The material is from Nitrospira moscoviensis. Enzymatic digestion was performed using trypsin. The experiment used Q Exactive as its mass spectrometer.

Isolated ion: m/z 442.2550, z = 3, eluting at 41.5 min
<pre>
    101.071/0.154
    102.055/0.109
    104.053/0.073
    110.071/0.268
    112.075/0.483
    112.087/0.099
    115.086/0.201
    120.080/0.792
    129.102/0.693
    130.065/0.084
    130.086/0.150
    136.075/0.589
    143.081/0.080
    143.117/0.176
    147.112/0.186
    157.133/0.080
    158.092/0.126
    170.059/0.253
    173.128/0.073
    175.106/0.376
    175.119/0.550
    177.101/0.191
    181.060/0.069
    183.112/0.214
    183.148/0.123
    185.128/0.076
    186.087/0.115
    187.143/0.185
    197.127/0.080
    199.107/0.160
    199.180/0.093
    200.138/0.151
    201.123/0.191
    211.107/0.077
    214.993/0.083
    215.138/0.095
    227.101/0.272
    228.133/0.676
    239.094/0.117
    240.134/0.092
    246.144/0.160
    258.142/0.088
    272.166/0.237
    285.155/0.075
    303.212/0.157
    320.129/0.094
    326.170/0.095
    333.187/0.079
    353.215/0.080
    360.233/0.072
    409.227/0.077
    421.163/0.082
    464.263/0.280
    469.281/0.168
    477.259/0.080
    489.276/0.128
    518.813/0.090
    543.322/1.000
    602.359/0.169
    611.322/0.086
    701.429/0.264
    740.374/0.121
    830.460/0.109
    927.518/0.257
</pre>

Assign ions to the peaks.
102.055 imm E, 112.087 imm R-NH3, 158.092 y1-NH3+, 175.119 y1+, 200.138 a2+, 211.107 b2-NH3+, 228.133 b2+, 285.155 internal NAV, 303.212 y2+, 326.170 internal VPE, 360.233 y3+, 464.263 y8++, 489.276 y4+, 602.359 y5+, 701.429 y6+, 830.460 y7+, 927.518 y8+

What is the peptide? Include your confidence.
1. LNAVPEVLEGKR (confidence 99%)

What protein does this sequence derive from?
Amidophosphoribosyltransferase (purF, A0A0K2GAX0), residues 345 to 356.

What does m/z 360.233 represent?
The ion y3+ accounts for m/z 360.233: the last 3 residues (GKR), charge 1+.